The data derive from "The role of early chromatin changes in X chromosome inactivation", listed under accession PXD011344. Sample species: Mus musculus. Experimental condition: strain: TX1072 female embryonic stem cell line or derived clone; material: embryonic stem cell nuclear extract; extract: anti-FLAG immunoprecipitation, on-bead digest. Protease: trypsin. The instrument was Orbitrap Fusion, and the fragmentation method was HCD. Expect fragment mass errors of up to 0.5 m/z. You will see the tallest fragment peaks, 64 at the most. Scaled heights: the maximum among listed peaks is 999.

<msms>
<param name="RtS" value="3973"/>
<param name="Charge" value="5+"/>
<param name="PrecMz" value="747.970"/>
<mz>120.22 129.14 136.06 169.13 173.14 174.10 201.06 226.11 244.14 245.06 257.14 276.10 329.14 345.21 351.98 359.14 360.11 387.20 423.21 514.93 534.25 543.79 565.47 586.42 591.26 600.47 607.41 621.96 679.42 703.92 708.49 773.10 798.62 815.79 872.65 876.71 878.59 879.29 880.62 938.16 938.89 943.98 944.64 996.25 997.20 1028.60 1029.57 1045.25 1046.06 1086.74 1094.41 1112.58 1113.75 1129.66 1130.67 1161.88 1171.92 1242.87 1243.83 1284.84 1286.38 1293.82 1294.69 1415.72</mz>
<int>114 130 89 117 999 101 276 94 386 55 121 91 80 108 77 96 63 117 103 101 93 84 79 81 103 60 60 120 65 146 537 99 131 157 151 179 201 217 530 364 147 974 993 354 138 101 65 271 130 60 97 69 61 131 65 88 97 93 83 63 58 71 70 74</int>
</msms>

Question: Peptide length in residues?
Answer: Residue count: 34.

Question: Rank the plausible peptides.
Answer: TVQGAFFGVPVYKDHENCISGEDITHNGIVYTPK (prob. 0.99)

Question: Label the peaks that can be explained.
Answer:
F immonium	120.22
y(1)-H2O	129.14
Y immonium	136.06
a(2)	173.14
b(2)	201.06
y(2)-H2O	226.11
y(2)	244.14
b(3)	329.14
y(3)	345.21
y(9) 2+	514.93
y(10) 2+	565.47
b(6)-H2O	586.42
y(5)	607.41
y(11) 2+	621.96
y(12) 2+	679.42
y(15) 2+	815.79
y(16) 2+ or y(23)-H2O 3+	872.65
y(23) 3+	878.59
y(25) 3+	943.98
y(9)	1028.60
y(9) isotope	1029.57
y(10)-NH3	1112.58
y(10)-NH3 isotope	1113.75
y(10)	1129.66
y(10) isotope	1130.67
y(21) 2+	1171.92
y(11)	1242.87
y(11) isotope	1243.83

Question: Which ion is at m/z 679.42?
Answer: The peak at m/z 679.42 is assigned to y(12) 2+, which represents the last 12 residues (DITHNGIVYTPK), charge 2+.

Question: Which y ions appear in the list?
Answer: y2, y3, y5, y9, y10, y11, y12, y15, y21, y23 and y25.

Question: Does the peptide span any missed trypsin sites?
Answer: 1 altogether: after K13.

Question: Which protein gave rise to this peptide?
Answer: Pregnancy zone protein (Pzp, Q61838), residues 625 to 658.